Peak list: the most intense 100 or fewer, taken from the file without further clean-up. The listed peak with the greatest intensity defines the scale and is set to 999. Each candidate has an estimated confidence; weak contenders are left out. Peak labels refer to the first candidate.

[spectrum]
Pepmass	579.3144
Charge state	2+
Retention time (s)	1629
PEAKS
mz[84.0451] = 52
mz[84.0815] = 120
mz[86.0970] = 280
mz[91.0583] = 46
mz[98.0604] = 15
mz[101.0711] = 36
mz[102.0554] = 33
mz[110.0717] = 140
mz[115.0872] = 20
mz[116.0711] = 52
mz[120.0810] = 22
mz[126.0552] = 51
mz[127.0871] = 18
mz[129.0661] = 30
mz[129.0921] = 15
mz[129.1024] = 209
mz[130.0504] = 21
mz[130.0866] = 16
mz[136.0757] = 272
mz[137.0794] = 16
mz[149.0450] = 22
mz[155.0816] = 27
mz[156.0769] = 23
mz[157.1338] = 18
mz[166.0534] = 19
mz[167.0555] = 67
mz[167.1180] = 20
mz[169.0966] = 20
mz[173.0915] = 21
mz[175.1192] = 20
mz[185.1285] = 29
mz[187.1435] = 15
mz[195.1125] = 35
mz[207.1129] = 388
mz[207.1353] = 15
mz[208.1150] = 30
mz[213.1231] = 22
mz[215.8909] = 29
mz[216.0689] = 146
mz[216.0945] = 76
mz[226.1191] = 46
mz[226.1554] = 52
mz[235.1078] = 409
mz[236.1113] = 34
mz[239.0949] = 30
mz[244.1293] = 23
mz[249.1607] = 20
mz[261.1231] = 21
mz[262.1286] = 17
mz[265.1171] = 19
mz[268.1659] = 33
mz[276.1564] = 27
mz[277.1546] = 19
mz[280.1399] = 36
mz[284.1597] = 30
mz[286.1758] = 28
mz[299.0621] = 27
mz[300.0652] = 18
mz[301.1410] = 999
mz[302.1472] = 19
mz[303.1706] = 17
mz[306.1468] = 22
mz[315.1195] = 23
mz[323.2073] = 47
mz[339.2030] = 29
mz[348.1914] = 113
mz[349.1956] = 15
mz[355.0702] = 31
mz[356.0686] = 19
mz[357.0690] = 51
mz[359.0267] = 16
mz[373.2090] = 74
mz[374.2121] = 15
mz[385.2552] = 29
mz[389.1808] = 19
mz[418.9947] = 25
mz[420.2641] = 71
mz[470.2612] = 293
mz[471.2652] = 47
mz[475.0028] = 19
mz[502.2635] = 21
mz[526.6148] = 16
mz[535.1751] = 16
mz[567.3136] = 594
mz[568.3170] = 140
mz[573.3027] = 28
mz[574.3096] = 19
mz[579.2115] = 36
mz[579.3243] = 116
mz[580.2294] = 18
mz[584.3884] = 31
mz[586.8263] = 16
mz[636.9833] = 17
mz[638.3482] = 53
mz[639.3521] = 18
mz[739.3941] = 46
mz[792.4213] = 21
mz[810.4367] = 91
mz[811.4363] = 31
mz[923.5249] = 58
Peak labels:
276.1564	y2
373.2090	y3
470.2612	y4
567.3136	y5
284.1597	y5 2+
638.3482	y6
739.3941	y7
810.4367	y8
923.5249	y9
235.1078	b2
348.1914	b3
130.0504	y1-H2O
792.4213	y8-H2O
502.2635	b5-H2O
573.3027	b6-H2O
207.1129	a2
155.0816	int. AT-H2O
157.1338	int. LA-CO
167.1180	int. PP-CO
169.0966	int. AP
173.0915	int. AT
185.1285	int. LA
195.1125	int. PP
226.1191	int. ATA-H2O
226.1554	int. PK
244.1293	int. ATA
249.1607	int. YL-CO
268.1659	int. LAT-H2O
277.1546	int. YL
286.1758	int. LAT
323.2073	int. PPK
420.2641	int. PPPK
84.0451	immonium E-H2O
84.0815	immonium K-NH3
86.0970	immonium L/I
102.0554	immonium E
136.0757	immonium Y
137.0794	immonium Y iso1
208.1150	a2 iso1
236.1113	b2 iso1
349.1956	b3 iso1
374.2121	y3 iso1
471.2652	y4 iso1
568.3170	y5 iso1
574.3096	b6-H2O iso1
639.3521	y6 iso1
811.4363	y8 iso1
Candidates, best first: {"AYLATAPPPKE": "99%"}
Formula: C54H84N12O16
Calculated mass: 1156.6128 Da
Precursor mass error: +1.2 ppm
Bond coverage: 8 of 10
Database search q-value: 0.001
Organism: Hermetia illucens
Measured neutral mass: 1156.614 Da

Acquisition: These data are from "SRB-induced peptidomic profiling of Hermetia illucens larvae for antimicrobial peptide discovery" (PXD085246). The sample is from Hermetia illucens. Conditions of this sample: material: whole larvae; time: fifth-instar larvae, 24 h after challenge; treatment: untreated control; extract: 8 M urea lysate, ultrafiltration filtrate (peptides). The peptides were measured without protease digestion. Fragmentation by HCD; spectra measured on Q Exactive HF-X.